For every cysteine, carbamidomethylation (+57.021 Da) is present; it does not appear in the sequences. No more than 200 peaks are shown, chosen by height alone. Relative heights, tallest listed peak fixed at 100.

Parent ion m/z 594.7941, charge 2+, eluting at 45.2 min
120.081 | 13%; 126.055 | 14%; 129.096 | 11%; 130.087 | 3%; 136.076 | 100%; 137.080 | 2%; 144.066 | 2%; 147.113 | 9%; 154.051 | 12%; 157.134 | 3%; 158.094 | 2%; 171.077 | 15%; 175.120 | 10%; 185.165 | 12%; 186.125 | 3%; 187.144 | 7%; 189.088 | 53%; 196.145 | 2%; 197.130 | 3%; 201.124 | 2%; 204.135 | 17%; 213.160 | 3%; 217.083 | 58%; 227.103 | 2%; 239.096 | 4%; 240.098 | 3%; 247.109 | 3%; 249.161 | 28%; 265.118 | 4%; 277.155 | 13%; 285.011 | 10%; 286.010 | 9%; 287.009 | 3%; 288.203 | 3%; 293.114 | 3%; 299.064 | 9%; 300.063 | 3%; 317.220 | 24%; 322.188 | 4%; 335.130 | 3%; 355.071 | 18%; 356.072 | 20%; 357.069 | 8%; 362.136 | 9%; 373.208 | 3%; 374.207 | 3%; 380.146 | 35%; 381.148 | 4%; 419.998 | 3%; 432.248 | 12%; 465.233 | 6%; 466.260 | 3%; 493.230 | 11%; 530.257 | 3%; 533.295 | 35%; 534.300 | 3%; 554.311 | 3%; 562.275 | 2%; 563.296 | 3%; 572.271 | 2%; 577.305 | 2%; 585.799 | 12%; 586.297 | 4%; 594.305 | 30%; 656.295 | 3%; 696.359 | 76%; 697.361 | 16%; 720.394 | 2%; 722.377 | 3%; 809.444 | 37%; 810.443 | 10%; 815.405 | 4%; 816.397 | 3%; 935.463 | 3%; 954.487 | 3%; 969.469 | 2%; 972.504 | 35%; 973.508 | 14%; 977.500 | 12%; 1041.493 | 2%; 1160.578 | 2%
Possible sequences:
- SEYLYTDLGK (99%)
PTMs: none; Molecular formula: C54H81N11O19; Error: +2.2 ppm; Backbone bonds with an ion: 8 of 9; From protein: Omp31-1, outer membrane protein, 31 kDa (omp31-1, F8WJS1); Neutral mass: 1187.574 Da; Order not fixed by the main ion series: S1-E2
Fragment assignments: 130.087 [y1-NH3], 136.076 [immonium Y], 137.080 [immonium Y M+1], 147.113 [y1], 186.125 [y2-H2O], 189.088 [a2], 204.135 [y2], 217.083 [b2], 247.109 [int YT-H2O], 249.161 [int YL-CO], 265.118 [int YT], 277.155 [int YL], 293.114 [int EY], 317.220 [y3], 362.136 [b3-H2O], 380.146 [b3], 381.148 [b3 M+1], 432.248 [y4], 465.233 [a4], 493.230 [b4], 533.295 [y5], 534.300 [y5 M+1], 656.295 [b5], 696.359 [y6], 697.361 [y6 M+1], 809.444 [y7], 810.443 [y7 M+1], 954.487 [y8-H2O], 972.504 [y8], 973.508 [y8 M+1]

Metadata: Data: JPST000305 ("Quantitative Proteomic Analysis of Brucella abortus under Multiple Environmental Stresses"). Organism: Brucella abortus. Experimental condition: strain: 104-M; material: cells. Proteins were subjected to digestion with trypsin. Analysis was carried out on Q Exactive.